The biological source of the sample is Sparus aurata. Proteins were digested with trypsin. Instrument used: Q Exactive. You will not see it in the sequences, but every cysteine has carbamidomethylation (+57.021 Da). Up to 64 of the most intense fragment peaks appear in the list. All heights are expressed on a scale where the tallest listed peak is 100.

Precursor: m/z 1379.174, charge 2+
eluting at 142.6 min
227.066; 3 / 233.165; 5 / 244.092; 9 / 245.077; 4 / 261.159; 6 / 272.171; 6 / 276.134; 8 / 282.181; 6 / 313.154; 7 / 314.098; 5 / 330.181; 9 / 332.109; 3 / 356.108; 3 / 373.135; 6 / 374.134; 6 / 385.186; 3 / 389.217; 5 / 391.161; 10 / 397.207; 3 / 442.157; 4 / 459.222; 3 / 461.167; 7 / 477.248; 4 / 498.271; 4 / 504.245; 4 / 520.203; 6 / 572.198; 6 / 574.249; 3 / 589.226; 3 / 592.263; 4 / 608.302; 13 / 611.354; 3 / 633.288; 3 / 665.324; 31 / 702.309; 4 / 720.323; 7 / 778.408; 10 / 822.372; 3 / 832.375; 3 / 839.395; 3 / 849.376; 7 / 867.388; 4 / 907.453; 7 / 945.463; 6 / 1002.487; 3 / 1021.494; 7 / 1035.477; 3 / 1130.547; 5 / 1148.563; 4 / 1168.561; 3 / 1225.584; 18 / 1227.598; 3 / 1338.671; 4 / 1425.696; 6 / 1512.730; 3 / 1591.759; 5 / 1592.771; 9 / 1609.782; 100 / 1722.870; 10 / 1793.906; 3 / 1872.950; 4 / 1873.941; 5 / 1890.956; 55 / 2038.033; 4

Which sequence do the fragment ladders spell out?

From precursor m/z 1379.174 and charge 2+, the neutral mass comes to 2756.333 Da.

y fragments, read from the C-terminus, starting with one water and one proton (19.018):
y ion 397.207: +378.189 = a gap that this step does not resolve
y ion 608.302: +211.095 = a mass that would fit N + P
y ion 665.324: +57.022 = G
y ion 778.408: +113.084 = L/I
y ion 907.453: +129.045 = E
y ion 1021.494: +114.041 = N
y ion 1168.561: +147.067 = F
y ion 1225.584: +57.023 = G
y ion 1338.671: +113.087 = L/I
y ion 1425.696: +87.025 = S
y ion 1512.730: +87.034 = S
y ion 1609.782: +97.052 = P
y ion 1722.870: +113.088 = L/I
y ion 1793.906: +71.036 = A
y ion 1890.956: +97.050 = P
y ion 2038.033: +147.077 = F
Remaining mass between the last y ion and MH+: 719.31 = a gap that this step does not resolve

With a proton (1.007) as the starting point, the b ladder from the N-terminus reads:
b2 261.159: +260.152 = a mass that would fit F + L/I
b3 389.217: +128.058 = Q
b4 504.245: +115.028 = D
b5 633.288: +129.043 = E
b6 720.323: +87.035 = S
b7 867.388: +147.065 = F
b9 1035.477: +168.089 = a mass that would fit A + P
b10 1148.563: +113.086 = L/I

Putting the steps together: {260.152}QDESFPALPSSLGFNELG{211.095}{378.189}. This is not a full sequence. Each L may be isoleucine.

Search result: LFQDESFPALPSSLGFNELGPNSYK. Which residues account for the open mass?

Gap 260.152 -> LF (260.152)
Gap 211.095 -> PN (211.096)
Gap 378.189 -> SYK (378.190)
The whole peptide comes to 2756.333 Da, against 2756.333 measured.

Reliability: 99%
Labelled peaks: 227.066 -> internal DE-H2O | 233.165 -> a_2+ | 244.092 -> internal QD | 245.077 -> internal DE | 261.159 -> b_2+ | 276.134 -> internal FQ | 282.181 -> internal PAL | 314.098 -> internal DES-H2O | 332.109 -> internal DES | 373.135 -> internal QDE | 389.217 -> b_3+ | 391.161 -> internal FQD | 397.207 -> y_3+ | 504.245 -> b_4+ | 520.203 -> internal FQDE | 608.302 -> y_5+ | 633.288 -> b_5+ | 665.324 -> y_6+ | 702.309 -> b_6-H2O+ | 720.323 -> b_6+ | 778.408 -> y_7+ | 839.395 -> a_7+ | 849.376 -> b_7-H2O+ | 867.388 -> b_7+ | 907.453 -> y_8+ | 1021.494 -> y_9+ | 1035.477 -> b_9+ | 1130.547 -> b_10-H2O+ | 1148.563 -> b_10+ | 1168.561 -> y_10+ | 1225.584 -> y_11+ | 1227.598 -> b_11-H2O+ | 1338.671 -> y_12+ | 1425.696 -> y_13+ | 1512.730 -> y_14+ | 1591.759 -> y_15-H2O+ | 1592.771 -> y_15-NH3+ | 1609.782 -> y_15+ | 1722.870 -> y_16+ | 1793.906 -> y_17+ | 1872.950 -> y_18-H2O+ | 1873.941 -> y_18-NH3+ | 1890.956 -> y_18+ | 2038.033 -> y_19+